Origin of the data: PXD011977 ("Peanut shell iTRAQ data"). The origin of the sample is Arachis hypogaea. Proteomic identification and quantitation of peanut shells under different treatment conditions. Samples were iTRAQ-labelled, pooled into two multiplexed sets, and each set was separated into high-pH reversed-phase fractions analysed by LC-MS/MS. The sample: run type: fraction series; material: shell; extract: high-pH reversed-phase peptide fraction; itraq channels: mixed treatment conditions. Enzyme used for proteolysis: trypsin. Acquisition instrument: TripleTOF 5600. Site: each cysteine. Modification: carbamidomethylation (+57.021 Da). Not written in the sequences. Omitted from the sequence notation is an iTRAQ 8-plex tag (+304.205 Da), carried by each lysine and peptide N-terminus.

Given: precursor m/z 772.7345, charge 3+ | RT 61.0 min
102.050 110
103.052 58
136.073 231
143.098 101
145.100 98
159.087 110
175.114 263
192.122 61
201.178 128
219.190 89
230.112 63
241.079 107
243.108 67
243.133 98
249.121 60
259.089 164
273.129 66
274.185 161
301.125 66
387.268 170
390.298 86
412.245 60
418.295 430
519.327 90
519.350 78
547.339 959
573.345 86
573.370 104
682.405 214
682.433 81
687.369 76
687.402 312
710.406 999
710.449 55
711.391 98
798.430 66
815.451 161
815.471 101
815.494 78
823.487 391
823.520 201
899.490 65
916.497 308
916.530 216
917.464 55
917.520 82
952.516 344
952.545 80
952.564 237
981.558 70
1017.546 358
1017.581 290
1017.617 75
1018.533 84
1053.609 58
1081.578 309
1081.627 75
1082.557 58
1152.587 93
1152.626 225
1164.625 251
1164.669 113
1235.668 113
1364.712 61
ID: LEYLEEAFTTQNWIVR
Match probability: 0.99
Formula: C100[13C]7H162N25[15N]O31
Calculated mass: 2315.2105 Da
Mass error: -12.4 ppm
Bond coverage: 14 of 15
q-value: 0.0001
Source protein: dolichyl-diphosphooligosaccharide--protein glycotransferase (Ahy_B05g074386, A0A444YYQ4)
Position in protein: 713-728
Species: Arachis hypogaea
Neutral mass: 2315.182 Da
Residues the ladder does not order: V15-R16
Annotated peaks:
- internal TQ, 230.112
- internal QN, 243.108
- internal LE, 243.133
- internal FT, 249.121
- y2, 274.185
- y3, 387.268
- a1, 390.298
- b1, 418.295
- a2, 519.350
- b2, 547.339
- y4, 573.345
- a3, 682.405
- y5, 687.402
- b3, 710.406
- y6-17, 798.430
- y6, 815.451
- b4, 823.487
- y7-17, 899.490
- y7, 916.497
- b5, 952.516
- y8, 1017.546
- b6, 1081.578
- b7, 1152.626
- y9, 1164.625
- y10, 1235.668
- y11, 1364.712